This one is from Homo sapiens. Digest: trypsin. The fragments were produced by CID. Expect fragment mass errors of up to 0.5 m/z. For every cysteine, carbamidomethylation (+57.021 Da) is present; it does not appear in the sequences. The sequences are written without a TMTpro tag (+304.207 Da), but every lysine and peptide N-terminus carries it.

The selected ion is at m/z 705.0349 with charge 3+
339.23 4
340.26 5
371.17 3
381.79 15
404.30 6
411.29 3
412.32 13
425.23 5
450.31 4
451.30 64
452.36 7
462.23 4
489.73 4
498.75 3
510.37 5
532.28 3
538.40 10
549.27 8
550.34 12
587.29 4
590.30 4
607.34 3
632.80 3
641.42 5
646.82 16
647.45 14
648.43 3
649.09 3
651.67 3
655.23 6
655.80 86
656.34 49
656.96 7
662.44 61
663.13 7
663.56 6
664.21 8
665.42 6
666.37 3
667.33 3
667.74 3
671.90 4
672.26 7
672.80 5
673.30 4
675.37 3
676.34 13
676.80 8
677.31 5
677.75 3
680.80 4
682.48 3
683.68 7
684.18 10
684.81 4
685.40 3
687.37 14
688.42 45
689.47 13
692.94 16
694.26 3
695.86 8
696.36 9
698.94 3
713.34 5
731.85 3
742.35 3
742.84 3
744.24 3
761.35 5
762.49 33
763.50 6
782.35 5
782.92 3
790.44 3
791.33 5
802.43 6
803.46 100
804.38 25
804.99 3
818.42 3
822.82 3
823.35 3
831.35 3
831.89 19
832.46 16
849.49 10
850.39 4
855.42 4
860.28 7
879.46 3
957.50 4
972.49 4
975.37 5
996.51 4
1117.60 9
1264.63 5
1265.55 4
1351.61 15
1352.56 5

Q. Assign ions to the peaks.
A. 451.30 = y1+, 550.34 = y2+, 762.49 = y4+, 381.79 = y4++, 849.49 = y5+, 996.51 = y6+, 607.34 = y8++, 655.80 = y9++, 713.34 = y10++, 791.33 = y12++, 855.42 = y13++, 404.30 = b1+, 688.42 = b4+, 803.46 = b5+, 957.50 = b7+, 1117.60 = b8+, 1264.63 = b9+, 1351.61 = b10+, 676.34 = b10++, 831.89 = b13++, 646.82 = y9-H2O++, 452.36 = y1+ iso1, 689.47 = b4+ iso1, 763.50 = y4+ iso1, 804.38 = b5+ iso1, 850.39 = y5+ iso1, 1265.55 = b9+ iso1, 1352.56 = b10+ iso1

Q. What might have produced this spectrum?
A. VQGVDPGCM(ox)SPDVK
ID confidence: almost certain

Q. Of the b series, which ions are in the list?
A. b1, b4, b5, b7, b8, b9, b10 and b13.

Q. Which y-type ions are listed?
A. y1, y2, y4, y5, y6, y8, y9, y10, y12 and y13.

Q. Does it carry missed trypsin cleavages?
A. None were missed.